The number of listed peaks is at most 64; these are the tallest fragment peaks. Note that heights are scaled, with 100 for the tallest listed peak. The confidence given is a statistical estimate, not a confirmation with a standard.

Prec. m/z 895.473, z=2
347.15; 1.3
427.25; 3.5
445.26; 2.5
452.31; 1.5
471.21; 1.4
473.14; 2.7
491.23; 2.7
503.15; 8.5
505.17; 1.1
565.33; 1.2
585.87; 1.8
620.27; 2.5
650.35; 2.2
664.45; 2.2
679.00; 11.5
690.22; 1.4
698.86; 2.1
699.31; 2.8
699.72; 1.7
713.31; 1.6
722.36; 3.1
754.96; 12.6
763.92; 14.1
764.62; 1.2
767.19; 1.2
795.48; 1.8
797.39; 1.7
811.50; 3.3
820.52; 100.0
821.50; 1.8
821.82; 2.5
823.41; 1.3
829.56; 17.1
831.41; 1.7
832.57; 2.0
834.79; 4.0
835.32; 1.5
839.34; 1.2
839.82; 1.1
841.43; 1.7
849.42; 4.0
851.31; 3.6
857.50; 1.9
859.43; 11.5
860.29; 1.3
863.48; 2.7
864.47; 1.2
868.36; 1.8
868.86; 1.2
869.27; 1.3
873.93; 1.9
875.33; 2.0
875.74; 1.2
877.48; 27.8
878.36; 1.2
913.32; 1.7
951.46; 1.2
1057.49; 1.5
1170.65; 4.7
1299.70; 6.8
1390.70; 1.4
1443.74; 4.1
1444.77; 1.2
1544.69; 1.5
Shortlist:
1. [TMTpro]-FLVMDFLEGSTLN, 90%
Chemical formula: C76[13C]7H129N15[15N]2O24S | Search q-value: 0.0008 | Observed mass: 1788.931 Da | Cleavage: one end was not made by the enzyme
What each peak is:
347.15; 1.3 none
427.25; 3.5 none
445.26; 2.5 none
452.31; 1.5 none
471.21; 1.4 none
473.14; 2.7 y5-H2O
491.23; 2.7 y5
503.15; 8.5 none
505.17; 1.1 none
565.33; 1.2 none
585.87; 1.8 none
620.27; 2.5 y6
650.35; 2.2 none
664.45; 2.2 b3
679.00; 11.5 none
690.22; 1.4 none
698.86; 2.1 none
699.31; 2.8 none
699.72; 1.7 none
713.31; 1.6 none
722.36; 3.1 none
754.96; 12.6 none
763.92; 14.1 none
764.62; 1.2 none
767.19; 1.2 none
795.48; 1.8 none
797.39; 1.7 none
811.50; 3.3 none
820.52; 100.0 none
821.50; 1.8 none
821.82; 2.5 none
823.41; 1.3 none
829.56; 17.1 none
831.41; 1.7 none
832.57; 2.0 none
834.79; 4.0 none
835.32; 1.5 none
839.34; 1.2 none
839.82; 1.1 none
841.43; 1.7 none
849.42; 4.0 none
851.31; 3.6 none
857.50; 1.9 none
859.43; 11.5 none
860.29; 1.3 none
863.48; 2.7 y8-NH3
864.47; 1.2 y8-NH3 M+1
868.36; 1.8 none
868.86; 1.2 none
869.27; 1.3 none
873.93; 1.9 none
875.33; 2.0 none
875.74; 1.2 none
877.48; 27.8 none
878.36; 1.2 none
913.32; 1.7 none
951.46; 1.2 none
1057.49; 1.5 none
1170.65; 4.7 b7
1299.70; 6.8 b8
1390.70; 1.4 none
1443.74; 4.1 b10
1444.77; 1.2 b10 M+1
1544.69; 1.5 none

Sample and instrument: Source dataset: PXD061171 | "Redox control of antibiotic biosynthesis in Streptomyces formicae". Taxonomy: Streptomyces formicae. Conditions of this sample: material: whole-cell biomass; medium: SFM agar; time: 5 days growth. Digestion enzyme: trypsin. Data were collected with CID fragmentation on Orbitrap Eclipse. Fragments were measured at unit resolution, so match them within 0.5 m/z.